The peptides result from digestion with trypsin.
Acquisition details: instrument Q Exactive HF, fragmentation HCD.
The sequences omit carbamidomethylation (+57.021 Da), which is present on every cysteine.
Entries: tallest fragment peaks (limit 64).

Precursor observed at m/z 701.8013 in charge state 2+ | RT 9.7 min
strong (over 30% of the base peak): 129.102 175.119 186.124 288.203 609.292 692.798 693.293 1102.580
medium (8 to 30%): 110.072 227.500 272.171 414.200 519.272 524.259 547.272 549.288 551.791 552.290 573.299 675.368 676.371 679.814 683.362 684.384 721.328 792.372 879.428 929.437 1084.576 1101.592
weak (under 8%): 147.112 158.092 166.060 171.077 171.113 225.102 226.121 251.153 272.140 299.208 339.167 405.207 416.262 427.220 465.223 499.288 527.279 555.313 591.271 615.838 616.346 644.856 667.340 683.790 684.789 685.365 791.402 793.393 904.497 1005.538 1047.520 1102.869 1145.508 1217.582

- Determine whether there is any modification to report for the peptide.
  No.

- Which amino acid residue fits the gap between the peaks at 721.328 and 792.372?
  Gap 71.044: alanine (A), residue mass 71.037.

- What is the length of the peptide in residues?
  Number of residues: 12.

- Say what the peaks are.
  175.119 -> y1; 519.272 -> y4; 721.328 -> y6; 792.372 -> y7; 929.437 -> y8; 465.223 -> y8^2; 1145.508 -> y10; 158.092 -> y1-17; 272.140 -> y2-17; 692.798 -> precursor-18^2; 693.293 -> precursor-17^2; 110.072 -> H immonium

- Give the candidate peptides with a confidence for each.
  QETDHASDMVNR - secure

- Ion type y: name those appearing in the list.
  y1, y4, y6, y7, y8 and y10.

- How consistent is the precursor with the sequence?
  Calculated m/z: 701.8044; error: -4.4 ppm.